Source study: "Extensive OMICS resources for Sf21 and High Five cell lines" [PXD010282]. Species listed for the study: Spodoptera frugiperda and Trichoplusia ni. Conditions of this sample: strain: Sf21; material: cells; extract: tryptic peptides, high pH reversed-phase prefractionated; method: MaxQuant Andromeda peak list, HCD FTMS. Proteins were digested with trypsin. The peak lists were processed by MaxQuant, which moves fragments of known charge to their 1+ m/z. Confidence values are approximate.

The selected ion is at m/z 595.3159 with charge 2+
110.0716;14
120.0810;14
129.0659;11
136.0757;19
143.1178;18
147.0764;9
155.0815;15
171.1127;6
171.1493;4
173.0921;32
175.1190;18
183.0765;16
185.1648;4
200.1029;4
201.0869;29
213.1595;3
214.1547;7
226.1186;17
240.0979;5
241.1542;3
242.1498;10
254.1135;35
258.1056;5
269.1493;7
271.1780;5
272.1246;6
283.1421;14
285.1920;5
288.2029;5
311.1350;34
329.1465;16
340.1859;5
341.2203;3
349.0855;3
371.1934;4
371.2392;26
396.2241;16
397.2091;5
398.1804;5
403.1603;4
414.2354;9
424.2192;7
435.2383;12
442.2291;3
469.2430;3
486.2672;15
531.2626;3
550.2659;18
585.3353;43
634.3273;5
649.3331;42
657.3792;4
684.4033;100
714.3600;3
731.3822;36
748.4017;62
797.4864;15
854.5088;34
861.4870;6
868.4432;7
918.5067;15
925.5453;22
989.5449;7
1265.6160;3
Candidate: EAAGIVVDM[Oxidation]IR
Certainty: tentative
Competing matches: EAAGLVVDM[Oxidation]IR, tentative
Neutral mass: 1188.617 Da
Peak assignments for the first candidate: 129.0659 = internal AG, 143.1178 = internal GI-CO, 171.1127 = internal GI, 173.0921 = a(2), 175.1190 = y(1), 183.0765 = b(2)-H2O, 185.1648 = internal IV-CO, 200.1029 = internal AAG, 201.0869 = b(2), 213.1595 = internal IV, 242.1498 = internal AGI, 254.1135 = b(3)-H2O, 271.1780 = y(2)-NH3, 272.1246 = b(3), 288.2029 = y(2), 311.1350 = b(4)-H2O, 329.1465 = b(4), 341.2203 = internal AGIV, 371.2392 = y(3)-CH4SO, 414.2354 = a(5), 424.2192 = b(5)-H2O, 435.2383 = y(3), 442.2291 = b(5), 486.2672 = y(9)-H2O++, 550.2659 = y(4), 585.3353 = y(5)-CH4SO, 649.3331 = y(5), 684.4033 = y(6)-CH4SO, 731.3822 = y(6)-NH3, 748.4017 = y(6), 797.4864 = y(7)-CH4SO, 854.5088 = y(8)-CH4SO, 861.4870 = y(7), 918.5067 = y(8), 925.5453 = y(9)-CH4SO, 989.5449 = y(9)